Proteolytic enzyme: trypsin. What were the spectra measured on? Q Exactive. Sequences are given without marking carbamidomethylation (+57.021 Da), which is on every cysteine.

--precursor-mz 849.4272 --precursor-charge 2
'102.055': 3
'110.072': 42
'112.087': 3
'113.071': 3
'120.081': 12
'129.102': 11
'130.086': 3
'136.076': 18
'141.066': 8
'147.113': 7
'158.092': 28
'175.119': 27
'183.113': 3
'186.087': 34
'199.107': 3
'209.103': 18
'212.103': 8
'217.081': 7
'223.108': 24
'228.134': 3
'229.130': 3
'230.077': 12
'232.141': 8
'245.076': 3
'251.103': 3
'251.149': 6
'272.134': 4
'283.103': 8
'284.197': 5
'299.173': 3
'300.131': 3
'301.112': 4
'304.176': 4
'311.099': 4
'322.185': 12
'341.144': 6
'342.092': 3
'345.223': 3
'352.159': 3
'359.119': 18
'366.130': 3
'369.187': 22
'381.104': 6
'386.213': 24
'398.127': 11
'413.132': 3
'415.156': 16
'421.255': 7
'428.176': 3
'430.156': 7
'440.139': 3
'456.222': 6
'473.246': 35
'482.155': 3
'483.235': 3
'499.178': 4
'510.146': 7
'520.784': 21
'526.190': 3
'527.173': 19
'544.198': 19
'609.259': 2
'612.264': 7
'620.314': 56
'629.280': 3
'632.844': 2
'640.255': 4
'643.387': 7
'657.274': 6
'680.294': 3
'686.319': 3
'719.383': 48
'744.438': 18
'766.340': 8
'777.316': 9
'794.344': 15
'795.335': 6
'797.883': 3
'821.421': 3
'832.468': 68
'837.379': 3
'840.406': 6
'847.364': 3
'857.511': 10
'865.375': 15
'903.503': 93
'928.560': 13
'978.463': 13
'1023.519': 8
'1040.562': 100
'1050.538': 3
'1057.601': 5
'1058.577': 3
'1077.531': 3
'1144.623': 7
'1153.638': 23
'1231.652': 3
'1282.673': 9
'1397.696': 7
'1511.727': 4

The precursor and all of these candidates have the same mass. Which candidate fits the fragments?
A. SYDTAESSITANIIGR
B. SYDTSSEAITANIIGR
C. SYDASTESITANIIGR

B: SYDTSSEAITANIIGR.

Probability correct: 90%
Assigned peaks:
immonium E 102.06
immonium R-NH3 112.09
immonium Y 136.08
y1-NH3+ 158.09
y1+ 175.12
a2+ 223.11
y2+ 232.14
b2+ 251.10
internal IIG 284.20
internal ANI 299.17
y3+ 345.22
b3+ 366.13
y10-NH3++ 520.78
y6+ 643.39
y7+ 744.44
prec-H2O++ 840.41
y8+ 857.51
y9+ 928.56
y10-NH3+ 1040.56
y10+ 1057.60
y11+ 1144.62
y12+ 1231.65